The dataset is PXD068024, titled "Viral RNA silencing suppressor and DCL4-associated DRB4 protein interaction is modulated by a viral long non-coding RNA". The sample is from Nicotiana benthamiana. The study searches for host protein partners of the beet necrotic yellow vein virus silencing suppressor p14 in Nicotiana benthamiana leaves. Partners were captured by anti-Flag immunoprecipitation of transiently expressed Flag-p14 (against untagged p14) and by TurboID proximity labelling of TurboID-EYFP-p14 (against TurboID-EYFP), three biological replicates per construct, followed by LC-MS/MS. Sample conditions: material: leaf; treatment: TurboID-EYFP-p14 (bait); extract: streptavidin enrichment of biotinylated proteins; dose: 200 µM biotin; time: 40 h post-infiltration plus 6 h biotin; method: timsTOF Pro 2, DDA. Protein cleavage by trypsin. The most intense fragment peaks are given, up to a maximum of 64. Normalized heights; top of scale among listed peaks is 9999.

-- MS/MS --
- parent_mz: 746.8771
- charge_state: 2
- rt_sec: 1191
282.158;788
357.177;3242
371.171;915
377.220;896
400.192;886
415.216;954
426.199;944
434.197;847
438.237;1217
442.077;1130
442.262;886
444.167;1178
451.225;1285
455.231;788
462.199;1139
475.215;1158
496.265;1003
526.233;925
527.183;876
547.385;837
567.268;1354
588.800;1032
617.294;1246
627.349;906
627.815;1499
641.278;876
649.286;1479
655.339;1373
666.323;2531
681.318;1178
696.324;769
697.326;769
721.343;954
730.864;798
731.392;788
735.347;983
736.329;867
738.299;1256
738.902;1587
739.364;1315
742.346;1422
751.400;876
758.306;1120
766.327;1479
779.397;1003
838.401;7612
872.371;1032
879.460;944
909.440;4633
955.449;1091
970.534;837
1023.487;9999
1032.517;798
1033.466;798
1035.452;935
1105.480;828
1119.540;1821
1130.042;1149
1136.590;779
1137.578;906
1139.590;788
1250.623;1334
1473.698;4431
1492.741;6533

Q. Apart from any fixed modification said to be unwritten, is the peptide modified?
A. Modifications to report: none.

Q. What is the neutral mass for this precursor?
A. Multiplying (m/z − 1.00728) by 2 gives a neutral mass of 1491.740 Da.

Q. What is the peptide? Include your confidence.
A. LENINATAQSFER
Certainty: secure

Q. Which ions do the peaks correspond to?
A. b3 357.177 | y3-NH3 434.197 | y3 451.225 | y8++ 455.231 | b5-NH3 567.268 | y11-NH3++ 617.294 | a6 627.349 | y5-NH3 649.286 | b6 655.339 | y5 666.323 | y12-H2O++ 681.318 | b7-NH3 739.364 | y7 838.401 | y8 909.440 | y9 1023.487 | y10-NH3 1119.540 | y10 1136.590 | y11 1250.623 | parent 1492.741

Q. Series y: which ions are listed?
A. y3, y5, y7, y8, y9, y10 and y11.

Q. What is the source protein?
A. Interferon-induced guanylate-binding protein 1-like (LOC104213313, A0A1U7VGX1, Nicotiana sylvestris), residues 754 to 766; number of other genes with the same peptide: 4.